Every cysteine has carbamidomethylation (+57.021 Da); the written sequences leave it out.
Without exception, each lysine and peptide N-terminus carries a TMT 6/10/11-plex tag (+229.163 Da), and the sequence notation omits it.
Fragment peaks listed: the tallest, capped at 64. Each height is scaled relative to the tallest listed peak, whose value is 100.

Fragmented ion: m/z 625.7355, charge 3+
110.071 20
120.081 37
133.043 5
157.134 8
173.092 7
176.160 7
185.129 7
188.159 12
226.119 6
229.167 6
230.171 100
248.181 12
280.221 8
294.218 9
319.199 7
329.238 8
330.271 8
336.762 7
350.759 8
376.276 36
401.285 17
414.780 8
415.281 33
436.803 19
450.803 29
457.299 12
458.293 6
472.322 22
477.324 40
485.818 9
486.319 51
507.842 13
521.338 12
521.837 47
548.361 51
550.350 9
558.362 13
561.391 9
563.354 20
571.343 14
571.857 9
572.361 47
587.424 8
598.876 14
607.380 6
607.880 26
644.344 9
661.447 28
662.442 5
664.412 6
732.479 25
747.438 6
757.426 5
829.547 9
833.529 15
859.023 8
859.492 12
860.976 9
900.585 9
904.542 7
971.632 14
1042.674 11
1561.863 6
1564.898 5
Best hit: KLEAAATALATK - almost certain
Calculated mass: 1874.1809 Da | Precursor mass error: +2.0 ppm | Backbone bonds with an ion: 11 of 11 | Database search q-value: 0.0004 | Protein's organism: Mus musculus | Precursor neutral mass: 1874.185 Da | Order not shown by the fragments: none
Marked peaks:
110.071 20 unassigned
120.081 37 unassigned
133.043 5 unassigned
157.134 8 int AL-CO
173.092 7 int AT
176.160 7 unassigned
185.129 7 int AL
188.159 12 unassigned
226.119 6 unassigned
229.167 6 unassigned
230.171 100 intact tag
248.181 12 unassigned
280.221 8 unassigned
294.218 9 b1^2
319.199 7 unassigned
329.238 8 unassigned
330.271 8 unassigned
336.762 7 unassigned
350.759 8 b2^2
376.276 36 y1
401.285 17 unassigned
414.780 8 unassigned
415.281 33 b3^2
436.803 19 unassigned
450.803 29 b4^2
457.299 12 unassigned
458.293 6 unassigned
472.322 22 unassigned
477.324 40 y2
485.818 9 unassigned
486.319 51 b5^2
507.842 13 unassigned
521.338 12 unassigned
521.837 47 b6^2
548.361 51 y3
550.350 9 unassigned
558.362 13 unassigned
561.391 9 unassigned
563.354 20 b7-H2O^2
571.343 14 unassigned
571.857 9 unassigned
572.361 47 b7^2
587.424 8 b1
598.876 14 b8-H2O^2
607.380 6 unassigned
607.880 26 b8^2
644.344 9 unassigned
661.447 28 y4
662.442 5 unassigned
664.412 6 b9^2
732.479 25 y5
747.438 6 unassigned
757.426 5 unassigned
829.547 9 b3
833.529 15 y6
859.023 8 unassigned
859.492 12 unassigned
860.976 9 unassigned
900.585 9 b4
904.542 7 unassigned
971.632 14 b5
1042.674 11 b6
1561.863 6 unassigned
1564.898 5 unassigned

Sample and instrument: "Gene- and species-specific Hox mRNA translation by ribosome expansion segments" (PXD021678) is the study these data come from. organism=Mus musculus. Sample details: strain: C3H/10T1/2; material: cell lysate; extract: 4xS1m aptamer RNA pulldown, RNase A eluate. Cleaved with trypsin. Acquisition: HCD on LTQ Orbitrap Elite.